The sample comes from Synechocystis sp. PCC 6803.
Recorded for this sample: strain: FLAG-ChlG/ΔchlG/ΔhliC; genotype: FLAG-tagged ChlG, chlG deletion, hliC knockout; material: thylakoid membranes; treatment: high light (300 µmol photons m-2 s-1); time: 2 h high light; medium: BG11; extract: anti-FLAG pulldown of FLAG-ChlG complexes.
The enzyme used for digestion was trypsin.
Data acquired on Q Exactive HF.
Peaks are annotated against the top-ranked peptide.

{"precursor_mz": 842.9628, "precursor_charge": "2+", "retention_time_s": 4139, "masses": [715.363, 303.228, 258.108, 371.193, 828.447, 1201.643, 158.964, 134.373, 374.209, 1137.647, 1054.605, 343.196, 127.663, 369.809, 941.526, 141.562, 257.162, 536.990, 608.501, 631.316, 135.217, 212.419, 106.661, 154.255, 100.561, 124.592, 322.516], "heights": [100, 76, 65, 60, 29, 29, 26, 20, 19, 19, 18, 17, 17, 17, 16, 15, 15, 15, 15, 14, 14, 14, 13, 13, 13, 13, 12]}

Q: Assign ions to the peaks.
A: y6 at 715.363, y7 at 828.447, y8 at 941.526, y9 at 1054.605, y10 at 1201.643, b3 at 258.108, b4 at 371.193, b6 at 631.316, y2-H2O at 257.162, y10-CH4SO at 1137.647, a4 at 343.196, internal-LIM(ox) at 374.209

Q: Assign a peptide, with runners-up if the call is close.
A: AADLIM(ox)ILLPDEVQK 99%

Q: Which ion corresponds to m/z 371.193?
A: m/z 371.193 is b4: the first 4 residues (AADL), charge 1+.